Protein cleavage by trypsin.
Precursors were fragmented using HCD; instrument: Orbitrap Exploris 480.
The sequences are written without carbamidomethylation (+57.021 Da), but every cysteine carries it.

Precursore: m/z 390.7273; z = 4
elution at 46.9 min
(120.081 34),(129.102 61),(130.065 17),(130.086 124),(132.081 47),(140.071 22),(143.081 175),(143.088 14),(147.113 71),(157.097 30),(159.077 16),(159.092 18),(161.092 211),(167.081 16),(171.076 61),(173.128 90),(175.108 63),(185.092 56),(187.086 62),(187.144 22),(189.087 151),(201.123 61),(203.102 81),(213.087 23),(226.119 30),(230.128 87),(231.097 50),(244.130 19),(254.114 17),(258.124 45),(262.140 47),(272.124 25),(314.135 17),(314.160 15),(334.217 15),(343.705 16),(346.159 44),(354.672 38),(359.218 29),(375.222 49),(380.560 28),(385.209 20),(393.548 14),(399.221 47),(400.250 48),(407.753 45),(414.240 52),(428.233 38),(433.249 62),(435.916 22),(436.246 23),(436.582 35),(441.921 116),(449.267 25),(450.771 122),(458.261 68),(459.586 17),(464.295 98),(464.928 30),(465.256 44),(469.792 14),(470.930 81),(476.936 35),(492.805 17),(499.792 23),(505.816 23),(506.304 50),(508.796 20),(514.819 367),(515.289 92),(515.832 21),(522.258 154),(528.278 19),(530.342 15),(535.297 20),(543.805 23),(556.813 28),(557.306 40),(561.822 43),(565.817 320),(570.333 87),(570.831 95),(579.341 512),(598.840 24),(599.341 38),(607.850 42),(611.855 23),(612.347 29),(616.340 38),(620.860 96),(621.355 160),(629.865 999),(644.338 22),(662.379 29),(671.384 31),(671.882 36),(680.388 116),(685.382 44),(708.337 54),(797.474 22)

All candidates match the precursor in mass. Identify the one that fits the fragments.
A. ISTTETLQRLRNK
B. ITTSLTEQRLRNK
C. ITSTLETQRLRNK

It is A, ISTTETLQRLRNK. The number of matched b and y ions is 9 for A, 4 for B and 5 for C.

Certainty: 99%
Assigned peaks: 129.102 (y1-18), 130.086 (y1-17), 147.113 (y1), 161.092 (ST-28 internal), 171.076 (ST-18 internal), 173.128 (a2), 175.108 (TT-28 internal), 185.092 (TT-18 internal), 189.087 (ST internal), 201.123 (b2), 203.102 (TT internal), 213.087 (TE-18 internal), 231.097 (TE internal), 244.130 (y2-17), 385.209 (b4-18), 407.753 (y6^2), 464.295 (y7^2), 505.816 (y8-18^2), 506.304 (y8-17^2), 514.819 (y8^2), 530.342 (y4), 570.333 (y9-18^2), 570.831 (y9-17^2), 579.341 (y9^2), 620.860 (y10-18^2), 621.355 (y10-17^2), 629.865 (y10^2), 671.384 (y11-18^2), 671.882 (y11-17^2), 680.388 (y11^2), 797.474 (y6-17)